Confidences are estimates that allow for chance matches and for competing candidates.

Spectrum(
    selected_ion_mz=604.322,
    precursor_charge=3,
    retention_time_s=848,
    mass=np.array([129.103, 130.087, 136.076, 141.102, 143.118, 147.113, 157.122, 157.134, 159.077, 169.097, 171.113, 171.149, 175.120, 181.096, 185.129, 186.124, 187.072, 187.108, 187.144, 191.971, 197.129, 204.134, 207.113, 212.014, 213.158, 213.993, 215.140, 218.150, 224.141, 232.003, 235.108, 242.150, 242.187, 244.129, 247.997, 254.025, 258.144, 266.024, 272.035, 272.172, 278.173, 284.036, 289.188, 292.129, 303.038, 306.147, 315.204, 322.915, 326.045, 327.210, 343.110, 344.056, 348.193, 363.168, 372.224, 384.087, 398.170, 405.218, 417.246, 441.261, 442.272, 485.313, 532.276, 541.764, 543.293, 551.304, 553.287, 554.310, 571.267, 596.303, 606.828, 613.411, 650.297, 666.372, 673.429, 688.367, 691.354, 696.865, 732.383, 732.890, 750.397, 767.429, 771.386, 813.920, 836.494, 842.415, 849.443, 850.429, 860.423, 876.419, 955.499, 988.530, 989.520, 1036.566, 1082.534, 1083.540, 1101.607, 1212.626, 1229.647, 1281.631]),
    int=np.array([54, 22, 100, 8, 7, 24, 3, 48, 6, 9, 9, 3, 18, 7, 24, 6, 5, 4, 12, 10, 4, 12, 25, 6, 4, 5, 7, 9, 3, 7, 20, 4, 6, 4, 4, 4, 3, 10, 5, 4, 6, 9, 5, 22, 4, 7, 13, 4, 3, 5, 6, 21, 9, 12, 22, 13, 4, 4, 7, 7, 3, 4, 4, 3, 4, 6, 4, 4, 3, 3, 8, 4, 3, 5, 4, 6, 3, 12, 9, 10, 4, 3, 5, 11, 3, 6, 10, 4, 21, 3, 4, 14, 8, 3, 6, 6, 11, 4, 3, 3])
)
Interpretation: LAYAYQLKGDRDQAAK [confident, 99%]
Mods: none; Theoretical neutral mass: 1809.9373 Da; Matched intensity: 49%; Bonds covered: 14 of 15; From protein: Uncharacterized protein (NITMOv2_3779, A0A0K2GGT6); Taxon: Nitrospira moscoviensis; Precursor neutral mass: 1809.944 Da
Fragment annotation: 147.113: y(1); 218.150: y(2); 289.188: y(3); 417.246: y(4); 532.276: y(5); 688.367: y(6); 860.423: y(8); 988.530: y(9); 1101.607: y(10); 551.304: y(10)(2+); 1229.647: y(11); 696.865: y(12)(2+); 732.383: y(13)(2+); 813.920: y(14)(2+); 849.443: y(15)(2+); 185.129: b(2); 348.193: b(3); 129.103: y(1)-H2O; 130.087: y(1)-NH3; 842.415: y(8)-H2O; 1212.626: y(11)-NH3; 606.828: y(11)-NH3(2+); 553.287: b(10)-H2O(2+); 157.134: a(2); 306.147: internal AYA; 363.168: internal AYQ; 398.170: internal YAY; 136.076: imm(Y); 732.890: y(13)(2+) iso1

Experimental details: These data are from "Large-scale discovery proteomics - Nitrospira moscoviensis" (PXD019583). The sample was obtained from Nitrospira moscoviensis. Cleaved with trypsin. For these measurements the instrument was Q Exactive.